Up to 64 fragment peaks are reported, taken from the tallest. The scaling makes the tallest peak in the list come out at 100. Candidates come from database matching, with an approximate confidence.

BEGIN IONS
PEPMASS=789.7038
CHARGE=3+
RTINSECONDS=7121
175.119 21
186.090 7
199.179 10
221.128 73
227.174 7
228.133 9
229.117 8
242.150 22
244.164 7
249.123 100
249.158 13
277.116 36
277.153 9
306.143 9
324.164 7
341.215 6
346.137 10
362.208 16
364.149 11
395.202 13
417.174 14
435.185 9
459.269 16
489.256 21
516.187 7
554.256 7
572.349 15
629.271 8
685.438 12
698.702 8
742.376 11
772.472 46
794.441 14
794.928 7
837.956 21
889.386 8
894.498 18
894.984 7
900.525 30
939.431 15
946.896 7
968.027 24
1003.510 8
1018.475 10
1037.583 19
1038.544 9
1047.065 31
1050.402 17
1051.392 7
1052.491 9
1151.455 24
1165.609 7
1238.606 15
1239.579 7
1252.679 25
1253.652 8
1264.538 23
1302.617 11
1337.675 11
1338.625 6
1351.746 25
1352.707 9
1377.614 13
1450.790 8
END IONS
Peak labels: {"175.119": "y1", "395.202": "y3", "1050.402": "y9", "1151.455": "y10", "1264.538": "y11", "1377.614": "y12", "889.386": "y16^2", "946.896": "y17^2", "249.123": "b2", "362.208": "b3", "221.128": "a2"}
Likeliest peptide: TFLLDGDEVIITGHC(+57.02)Q(+0.98)GDGYR
Confidence: very likely
Mods: carbamidomethylation on C15 and deamidation on Q16
Formula: C102H155N27O36S
Share of listed intensity explained: 31%
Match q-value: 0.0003
Protein: Fumarylacetoacetase (Fah, P25093)
Residues: 382-402
Measured neutral mass: 2366.090 Da
Order not shown by the fragments: T1-F2, G6-V9, G13-D18, G19-Y20

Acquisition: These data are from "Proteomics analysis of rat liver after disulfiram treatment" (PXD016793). The biological material was derived from Rattus norvegicus. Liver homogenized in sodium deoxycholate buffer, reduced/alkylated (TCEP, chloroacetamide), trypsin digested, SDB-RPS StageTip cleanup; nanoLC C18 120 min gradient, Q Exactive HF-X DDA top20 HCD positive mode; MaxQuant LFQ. Experimental condition: strain: Sprague-Dawley; material: liver; treatment: none (standard diet alone); dose: 0 mg/kg body weight; medium: standard diet; time: 12 weeks. Protease used: trypsin. Tandem mass spectra were obtained by HCD.